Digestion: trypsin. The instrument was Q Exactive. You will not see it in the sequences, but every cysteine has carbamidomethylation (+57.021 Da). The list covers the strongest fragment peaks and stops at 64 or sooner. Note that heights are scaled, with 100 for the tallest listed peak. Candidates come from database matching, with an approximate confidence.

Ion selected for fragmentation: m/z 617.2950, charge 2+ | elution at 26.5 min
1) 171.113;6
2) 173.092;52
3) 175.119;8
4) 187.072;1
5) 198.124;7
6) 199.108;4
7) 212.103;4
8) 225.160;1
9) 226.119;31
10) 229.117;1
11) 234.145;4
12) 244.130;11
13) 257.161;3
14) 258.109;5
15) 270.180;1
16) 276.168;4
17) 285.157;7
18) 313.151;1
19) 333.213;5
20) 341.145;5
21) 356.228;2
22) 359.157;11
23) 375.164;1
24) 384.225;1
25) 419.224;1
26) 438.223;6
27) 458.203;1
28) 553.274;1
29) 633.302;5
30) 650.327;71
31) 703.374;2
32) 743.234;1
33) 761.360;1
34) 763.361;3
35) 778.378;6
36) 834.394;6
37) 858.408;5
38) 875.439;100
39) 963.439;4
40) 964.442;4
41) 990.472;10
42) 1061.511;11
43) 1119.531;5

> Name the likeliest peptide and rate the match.
TAADPQPNYTR
Match confidence: near certain, 99%

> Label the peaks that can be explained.
173.092  b(2)
175.119  y(1)
187.072  int. AD
212.103  int. PN
226.119  b(3)-H2O
244.130  b(3)
258.109  int. AAD
276.168  y(2)
341.145  b(4)-H2O
359.157  b(4)
375.164  int. PNY
438.223  y(7)++
553.274  y(4)
633.302  y(5)-NH3
650.327  y(5)
761.360  y(6)-NH3
858.408  y(7)-NH3
875.439  y(7)
990.472  y(8)
1061.511  y(9)

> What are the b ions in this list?
b2, b3 and b4.

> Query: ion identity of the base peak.
At m/z 875.439 the ion is y(7), which denotes the last 7 residues (PQPNYTR), charge 1+.

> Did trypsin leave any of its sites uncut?
No site was missed.